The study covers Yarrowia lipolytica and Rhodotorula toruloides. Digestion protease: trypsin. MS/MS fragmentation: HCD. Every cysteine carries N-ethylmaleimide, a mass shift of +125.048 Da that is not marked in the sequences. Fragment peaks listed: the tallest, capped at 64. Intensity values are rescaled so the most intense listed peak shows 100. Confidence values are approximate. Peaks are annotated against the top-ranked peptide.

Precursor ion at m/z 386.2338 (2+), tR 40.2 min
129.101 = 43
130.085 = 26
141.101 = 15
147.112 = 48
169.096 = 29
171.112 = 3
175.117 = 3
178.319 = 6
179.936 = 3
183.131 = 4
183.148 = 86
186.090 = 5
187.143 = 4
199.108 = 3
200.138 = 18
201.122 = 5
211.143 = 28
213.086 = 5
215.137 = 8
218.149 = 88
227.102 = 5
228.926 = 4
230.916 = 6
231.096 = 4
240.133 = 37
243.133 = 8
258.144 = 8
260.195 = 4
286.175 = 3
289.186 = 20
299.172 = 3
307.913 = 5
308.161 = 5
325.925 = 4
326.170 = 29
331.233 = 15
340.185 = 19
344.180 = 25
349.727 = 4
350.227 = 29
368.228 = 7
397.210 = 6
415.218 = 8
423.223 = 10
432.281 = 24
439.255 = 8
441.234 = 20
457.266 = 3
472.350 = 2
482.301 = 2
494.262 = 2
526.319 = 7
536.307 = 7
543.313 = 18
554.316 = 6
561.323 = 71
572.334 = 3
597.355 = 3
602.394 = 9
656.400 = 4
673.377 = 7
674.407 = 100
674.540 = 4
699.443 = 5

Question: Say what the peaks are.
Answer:
129.101: y1-H2O
130.085: y1-NH3
147.112: y1
199.108: a2
200.138: y2-H2O
201.122: y2-NH3
218.149: y2
227.102: b2
286.175: int TLA
326.170: int ELT-H2O
331.233: y3
340.185: b3
344.180: int ELT
423.223: b4-H2O
432.281: y4
441.234: b4
457.266: int ELTL
526.319: a5
536.307: b5-H2O
554.316: b5
656.400: y6-H2O
674.407: y6

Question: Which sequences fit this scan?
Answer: PELTLAK
ID confidence: firm

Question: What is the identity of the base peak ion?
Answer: m/z 674.407 represents y6, namely the last 6 residues (ELTLAK), charge 1+.

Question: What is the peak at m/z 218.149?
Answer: You are looking at y2 at m/z 218.149, which corresponds to the last 2 residues (AK), charge 1+.